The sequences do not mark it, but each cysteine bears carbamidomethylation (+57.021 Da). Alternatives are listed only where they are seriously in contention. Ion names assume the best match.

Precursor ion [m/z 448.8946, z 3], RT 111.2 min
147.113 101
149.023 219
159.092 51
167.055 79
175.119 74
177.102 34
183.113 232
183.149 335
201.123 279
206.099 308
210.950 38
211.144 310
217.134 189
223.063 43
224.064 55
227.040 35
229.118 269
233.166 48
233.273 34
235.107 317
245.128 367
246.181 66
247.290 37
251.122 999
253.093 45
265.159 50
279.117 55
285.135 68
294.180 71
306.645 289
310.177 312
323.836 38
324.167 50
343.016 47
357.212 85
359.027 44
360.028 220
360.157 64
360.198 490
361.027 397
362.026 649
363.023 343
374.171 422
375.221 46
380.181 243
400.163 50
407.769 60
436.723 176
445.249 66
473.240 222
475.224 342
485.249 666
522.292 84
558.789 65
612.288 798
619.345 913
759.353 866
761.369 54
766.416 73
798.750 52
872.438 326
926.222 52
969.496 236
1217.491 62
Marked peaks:
y(1) +R 175.119
y(3) +QG 360.198
y(4) +D 475.224
y(5) +H 612.288
y(5)++ 306.645
y(6) +F 759.353
y(6)++ 380.181
y(7) +L 872.438
y(7)++ 436.723
y(8) +P 969.496
y(8)++ 485.249
y(8)+++ 323.836
y(9)++ +F 558.789
b(2) +LD 229.118
b(4) +FP 473.240
a(2) 201.123
int. DFP 360.157
int. FHD 400.163
Best candidate: LDFPLFHDQGR
Confidence in the match: 99%
Calculated monoisotopic mass: 1343.6622 Da
Precursor error: -0.2 ppm
Cleavages seen: 8 of 10
Protein: Cytochrome c biogenesis (Thioredoxin) related protein (resA, Q6ML15)
Position in protein: 105-115
Precursor neutral mass: 1343.662 Da

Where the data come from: The proteins had been digested by trypsin. For these spectra the fragmentation method was HCD.